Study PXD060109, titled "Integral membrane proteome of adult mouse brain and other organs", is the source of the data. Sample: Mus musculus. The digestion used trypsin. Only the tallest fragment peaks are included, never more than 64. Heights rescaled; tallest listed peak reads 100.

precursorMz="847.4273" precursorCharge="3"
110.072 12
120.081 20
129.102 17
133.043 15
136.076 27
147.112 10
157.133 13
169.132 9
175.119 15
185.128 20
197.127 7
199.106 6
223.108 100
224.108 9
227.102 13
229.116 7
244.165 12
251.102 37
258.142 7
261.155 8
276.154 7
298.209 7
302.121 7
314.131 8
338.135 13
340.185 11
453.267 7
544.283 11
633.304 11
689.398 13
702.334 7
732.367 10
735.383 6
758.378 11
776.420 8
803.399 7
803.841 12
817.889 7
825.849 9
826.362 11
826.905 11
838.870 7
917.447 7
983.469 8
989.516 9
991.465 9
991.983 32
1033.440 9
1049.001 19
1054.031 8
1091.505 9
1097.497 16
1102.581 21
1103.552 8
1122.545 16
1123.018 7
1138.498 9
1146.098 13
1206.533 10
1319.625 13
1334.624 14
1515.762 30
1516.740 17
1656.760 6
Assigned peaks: 147.11 -> y1, 261.16 -> y2, 544.28 -> y4, 991.47 -> y16++, 185.13 -> b2, 298.21 -> b3, 129.10 -> y1-H2O, 826.91 -> y13-H2O++, 157.13 -> a2, 120.08 -> immonium F
Best hit: LALFNPDVSWDRKNNPEPWNK (confidence 0.90)
Mods: none | Chemical formula: C116H170N32O33 | Explained intensity: 15% | Backbone bonds with an ion: 6 of 20 | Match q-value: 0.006 | Order taken from the database: L1-A2, F4-N5, P6-E17, P18-W19